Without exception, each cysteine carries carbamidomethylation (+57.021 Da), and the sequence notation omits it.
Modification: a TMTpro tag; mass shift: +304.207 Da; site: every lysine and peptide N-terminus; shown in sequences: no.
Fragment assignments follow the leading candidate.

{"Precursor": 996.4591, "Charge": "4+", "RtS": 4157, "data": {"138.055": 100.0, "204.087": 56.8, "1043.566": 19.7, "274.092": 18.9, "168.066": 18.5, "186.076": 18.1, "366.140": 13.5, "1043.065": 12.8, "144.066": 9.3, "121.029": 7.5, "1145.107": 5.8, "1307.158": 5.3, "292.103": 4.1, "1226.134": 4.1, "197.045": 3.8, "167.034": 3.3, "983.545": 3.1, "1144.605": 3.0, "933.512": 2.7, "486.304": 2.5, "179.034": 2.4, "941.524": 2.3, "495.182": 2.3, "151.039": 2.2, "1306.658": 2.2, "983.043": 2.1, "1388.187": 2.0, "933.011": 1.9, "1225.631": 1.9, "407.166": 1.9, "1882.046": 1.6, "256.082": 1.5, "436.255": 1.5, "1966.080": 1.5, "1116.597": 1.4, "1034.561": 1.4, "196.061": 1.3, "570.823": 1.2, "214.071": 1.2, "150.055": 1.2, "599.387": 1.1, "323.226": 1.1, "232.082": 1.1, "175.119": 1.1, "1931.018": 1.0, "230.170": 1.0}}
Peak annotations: oxonium HexNAc fragment = 138.055; oxonium HexNAc = 204.087; Y1++ iso1 = 1043.566; oxonium NeuAc-H2O = 274.092; oxonium HexNAc-2H2O = 168.066; oxonium HexNAc-H2O = 186.076; oxonium HexHexNAc = 366.140; Y1++ = 1043.065; oxonium HexNAc fragment = 144.066; Y2++ iso1 = 1145.107; Y4++ iso1 = 1307.158; oxonium NeuAc = 292.103; Y3++ iso1 = 1226.134; Y2++ = 1144.605; y4 = 486.304; Y0++ = 941.524; Y4++ = 1306.658; Y3++ = 1225.631; Y0 = 1882.046; b1 = 436.255; y5 = 599.387; y1 = 175.119
Top candidate: MIENGSLSFLPTLR with an N-glycan of about 2101 Da, composition not settled (0.90)
Measured neutral mass: 3981.807 Da

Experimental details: The sample was sourced from Homo sapiens. Experimental condition: material: aortic valve leaflet; extract: guanidine HCl extract, glycopeptide enriched (HILIC-Z); multiplexed groups: control valve, noncalcified and calcified regions of diseased valve, pooled reference. The digest was prepared with trypsin. These are HCD spectra acquired on Orbitrap Ascend.